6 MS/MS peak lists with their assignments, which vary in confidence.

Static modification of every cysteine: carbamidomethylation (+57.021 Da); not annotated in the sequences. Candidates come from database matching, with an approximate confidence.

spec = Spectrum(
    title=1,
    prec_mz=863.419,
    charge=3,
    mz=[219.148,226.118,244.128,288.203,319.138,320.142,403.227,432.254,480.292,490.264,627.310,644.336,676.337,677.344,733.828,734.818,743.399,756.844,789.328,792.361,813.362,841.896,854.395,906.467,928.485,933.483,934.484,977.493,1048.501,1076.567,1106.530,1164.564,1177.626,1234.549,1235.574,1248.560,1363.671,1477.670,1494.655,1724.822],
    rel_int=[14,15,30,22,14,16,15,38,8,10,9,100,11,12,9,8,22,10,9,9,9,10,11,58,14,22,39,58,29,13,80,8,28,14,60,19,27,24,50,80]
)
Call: KTHIQDN(deam)HDGTYTVAYVPDVTGR [likely]; else KTHIQ(deam)DNHDGTYTVAYVPDVTGR [long shot]
These differ only in where the modification sits.
Annotated peaks for the leading candidate: 432.254 y4; 480.292 b4; 627.310 y6-17; 644.336 y6; 743.399 y7; 756.844 b13(2+); 841.896 b15(2+); 906.467 y8; 977.493 y9; 1076.567 y10; 1177.626 y11; 1248.560 b11; 1494.655 b13-18

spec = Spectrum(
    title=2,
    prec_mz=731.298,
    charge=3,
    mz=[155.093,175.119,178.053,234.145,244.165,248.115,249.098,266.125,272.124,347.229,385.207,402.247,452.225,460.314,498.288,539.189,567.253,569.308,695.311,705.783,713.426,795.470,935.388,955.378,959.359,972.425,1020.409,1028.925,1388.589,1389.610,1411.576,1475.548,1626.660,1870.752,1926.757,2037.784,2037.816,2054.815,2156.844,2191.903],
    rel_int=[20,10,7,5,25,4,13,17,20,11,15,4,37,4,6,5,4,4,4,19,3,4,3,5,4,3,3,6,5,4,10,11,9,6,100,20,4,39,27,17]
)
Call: HQGGWTDGGSASGGGYQDGGYR + a sodium ion in place of a proton (+21.982 Da) (site open) [toss-up]
Annotated peaks: 175.119 y1; 248.115 b2-18; 249.098 b2-17; 266.125 b2; 452.225 y4; 567.253 y5; 695.311 y6; 935.388 y19(2+); 955.378 y9-17; 972.425 y9; 1388.589 y15; 1626.660 y17; 1926.757 y20; 2037.784 y21-17; 2054.815 y21

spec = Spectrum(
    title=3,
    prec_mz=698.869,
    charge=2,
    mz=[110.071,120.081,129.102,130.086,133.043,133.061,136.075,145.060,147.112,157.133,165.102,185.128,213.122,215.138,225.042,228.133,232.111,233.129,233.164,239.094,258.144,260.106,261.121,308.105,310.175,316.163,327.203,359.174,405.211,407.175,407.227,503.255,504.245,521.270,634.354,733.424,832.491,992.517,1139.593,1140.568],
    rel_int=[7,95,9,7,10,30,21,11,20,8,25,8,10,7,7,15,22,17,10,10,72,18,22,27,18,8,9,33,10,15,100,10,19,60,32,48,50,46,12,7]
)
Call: SGLFCVVINPYK [near certain]
Annotated peaks: 120.081 imm. F; 129.102 y1-18; 130.086 y1-17; 133.043 imm. C(cam); 136.075 imm. Y; 145.060 b2; 147.112 y1; 228.133 internal IN; 232.111 internal CV-28; 233.129 internal PY-28; 258.144 b3; 260.106 internal CV; 261.121 internal PY; 308.105 internal FC; 310.175 y2; 327.203 internal VIN; 359.174 internal CVV; 405.211 b4; 407.175 internal FCV; 407.227 y3; 504.245 y4-17; 521.270 y4; 634.354 y5; 733.424 y6; 832.491 y7; 992.517 y8; 1139.593 y9

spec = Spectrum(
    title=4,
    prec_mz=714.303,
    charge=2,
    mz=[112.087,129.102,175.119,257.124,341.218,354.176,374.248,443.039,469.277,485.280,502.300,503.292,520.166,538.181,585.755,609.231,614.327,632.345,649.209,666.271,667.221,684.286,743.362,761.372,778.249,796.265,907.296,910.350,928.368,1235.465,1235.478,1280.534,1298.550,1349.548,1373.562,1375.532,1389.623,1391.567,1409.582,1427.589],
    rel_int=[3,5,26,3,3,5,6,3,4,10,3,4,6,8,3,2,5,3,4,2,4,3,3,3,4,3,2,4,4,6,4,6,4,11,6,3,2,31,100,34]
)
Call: EQLEEEEEAKR and a calcium ion in place of two protons (+37.947 Da), position not fixed by the fragments [very likely]
Annotated peaks: 112.087 imm. R-17; 175.119 y1; 374.248 y3; 485.280 y4-18; 503.292 y4; 520.166 b4-18; 538.181 b4; 585.755 y9(2+); 614.327 y5-18; 649.209 b5-18; 667.221 b5; 743.362 y6-18; 761.372 y6; 778.249 b6-18; 796.265 b6; 907.296 b7-18; 1235.478 b10-18; 1280.534 y10-18; 1298.550 y10; 1427.589 prec

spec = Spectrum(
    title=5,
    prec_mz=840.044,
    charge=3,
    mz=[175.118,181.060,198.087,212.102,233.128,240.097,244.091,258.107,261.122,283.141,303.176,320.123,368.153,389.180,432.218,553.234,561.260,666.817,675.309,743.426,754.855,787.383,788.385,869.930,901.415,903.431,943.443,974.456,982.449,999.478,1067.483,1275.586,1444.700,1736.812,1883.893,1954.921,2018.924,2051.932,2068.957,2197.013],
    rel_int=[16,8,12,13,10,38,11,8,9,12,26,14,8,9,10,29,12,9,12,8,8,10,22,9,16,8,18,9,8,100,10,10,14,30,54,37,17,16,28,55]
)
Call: EQQNAFYEILNMPNLNEEQR with a potassium ion in place of a proton (+37.956 Da); the site is not settled [very likely]
Annotated peaks: 175.118 y1; 212.102 internal PN; 240.097 b2-18; 244.091 internal NE; 258.107 b2; 303.176 y2; 368.153 b3-18; 432.218 y3; 553.234 b5-18; 561.260 y4; 675.309 y5; 788.385 y6; 982.449 y8-17; 999.478 y8

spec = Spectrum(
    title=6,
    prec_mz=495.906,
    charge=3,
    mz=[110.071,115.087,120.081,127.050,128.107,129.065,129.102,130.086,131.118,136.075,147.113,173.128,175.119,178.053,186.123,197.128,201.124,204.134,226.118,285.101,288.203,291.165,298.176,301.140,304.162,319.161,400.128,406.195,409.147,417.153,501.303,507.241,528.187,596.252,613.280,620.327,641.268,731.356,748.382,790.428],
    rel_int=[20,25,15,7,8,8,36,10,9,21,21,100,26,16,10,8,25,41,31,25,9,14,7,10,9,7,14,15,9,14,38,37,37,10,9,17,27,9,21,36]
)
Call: M(ox)HN(deam)QIPQITSDGK [near certain]
Annotated peaks: 110.071 imm. H; 129.102 y1-18; 130.086 y1-17; 147.113 y1; 186.123 y2-18; 204.134 y2; 285.101 b2; 319.161 y3; 400.128 b3; 406.195 y4; 507.241 y5; 528.187 b4; 613.280 a5; 620.327 y6; 641.268 b5; 731.356 y7-17; 748.382 y7

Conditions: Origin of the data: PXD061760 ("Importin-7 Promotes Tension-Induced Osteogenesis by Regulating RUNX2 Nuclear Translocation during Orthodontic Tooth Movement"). Source species: Rattus norvegicus. The digestion used trypsin. Instrument | Q Exactive. The peak lists were processed by MaxQuant, which moves fragments of known charge to their 1+ m/z.